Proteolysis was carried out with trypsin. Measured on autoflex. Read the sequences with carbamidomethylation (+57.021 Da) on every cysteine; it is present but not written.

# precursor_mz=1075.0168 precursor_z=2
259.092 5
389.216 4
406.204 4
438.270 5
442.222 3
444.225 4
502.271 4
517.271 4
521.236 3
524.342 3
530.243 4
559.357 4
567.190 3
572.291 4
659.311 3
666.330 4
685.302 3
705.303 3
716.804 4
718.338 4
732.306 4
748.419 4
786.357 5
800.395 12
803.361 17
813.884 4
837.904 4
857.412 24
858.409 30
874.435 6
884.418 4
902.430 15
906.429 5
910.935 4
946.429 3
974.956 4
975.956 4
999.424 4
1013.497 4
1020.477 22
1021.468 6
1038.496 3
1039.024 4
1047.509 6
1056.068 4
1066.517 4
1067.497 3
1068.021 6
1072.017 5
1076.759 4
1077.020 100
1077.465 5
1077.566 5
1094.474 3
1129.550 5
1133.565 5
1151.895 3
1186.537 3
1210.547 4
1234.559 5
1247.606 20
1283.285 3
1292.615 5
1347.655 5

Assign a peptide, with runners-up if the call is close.
1. SIEELCAVNLYGPDAQVDR, 0.99

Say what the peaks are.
{"y3": 389.216, "internal LCAV": 444.225, "y4": 517.271, "b5": 572.291, "y7": 800.395, "b7": 803.361, "y8": 857.412, "a8": 874.435, "b8-H2O": 884.418, "b8": 902.430, "y17++": 974.956, "y9": 1020.477, "precursor-NH3++": 1066.517, "b10": 1129.550, "y10": 1133.565, "y11": 1247.606, "b11": 1292.615}